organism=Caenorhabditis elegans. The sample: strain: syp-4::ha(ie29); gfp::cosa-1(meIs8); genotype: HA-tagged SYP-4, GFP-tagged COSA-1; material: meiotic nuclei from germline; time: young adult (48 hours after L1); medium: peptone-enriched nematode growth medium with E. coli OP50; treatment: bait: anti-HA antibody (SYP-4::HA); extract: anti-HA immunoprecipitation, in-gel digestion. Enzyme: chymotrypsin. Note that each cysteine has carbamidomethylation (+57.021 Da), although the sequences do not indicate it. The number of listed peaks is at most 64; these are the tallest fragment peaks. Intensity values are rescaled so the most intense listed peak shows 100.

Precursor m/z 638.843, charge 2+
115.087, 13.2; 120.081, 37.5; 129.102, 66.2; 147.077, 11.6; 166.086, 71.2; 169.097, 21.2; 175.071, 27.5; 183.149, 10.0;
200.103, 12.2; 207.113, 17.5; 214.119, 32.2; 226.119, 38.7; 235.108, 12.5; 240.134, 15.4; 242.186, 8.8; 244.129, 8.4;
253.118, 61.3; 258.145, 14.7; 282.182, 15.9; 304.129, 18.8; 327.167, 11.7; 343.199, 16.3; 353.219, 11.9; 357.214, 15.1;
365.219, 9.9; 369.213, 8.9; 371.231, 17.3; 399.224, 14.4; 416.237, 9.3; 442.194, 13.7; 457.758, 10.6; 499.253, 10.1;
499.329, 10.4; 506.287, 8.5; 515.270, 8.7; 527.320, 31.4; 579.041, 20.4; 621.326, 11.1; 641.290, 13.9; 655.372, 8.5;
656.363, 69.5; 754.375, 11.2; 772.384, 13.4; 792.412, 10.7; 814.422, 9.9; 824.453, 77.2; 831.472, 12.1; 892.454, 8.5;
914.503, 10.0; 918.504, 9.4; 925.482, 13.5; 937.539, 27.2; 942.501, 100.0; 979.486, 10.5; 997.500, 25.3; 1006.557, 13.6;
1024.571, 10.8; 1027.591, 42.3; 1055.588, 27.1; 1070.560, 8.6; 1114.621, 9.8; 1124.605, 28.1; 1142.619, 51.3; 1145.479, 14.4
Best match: KEIGVEPALSSF
How sure: almost certain, 99%
PTMs: none | Formula: C58H93N13O19 | Backbone bonds with an ion: 8 of 11 | Protein match: Small ribosomal subunit protein mS39 (let-630, Q9N584) | Residues: 312-323 | Precursor neutral mass: 1275.671 Da
Ion assignments:
120.08 → imm(F)
166.09 → y1
235.11 → y2-H2O
240.13 → b2-H2O
253.12 → y2
258.15 → b2
282.18 → int(PAL)
353.22 → b3-H2O
369.21 → int(PALS)
371.23 → b3
399.22 → int(EIGV)
527.32 → b5
621.33 → y6
656.36 → b6
824.45 → b8
937.54 → b9
1006.56 → b10-H2O
1024.57 → b10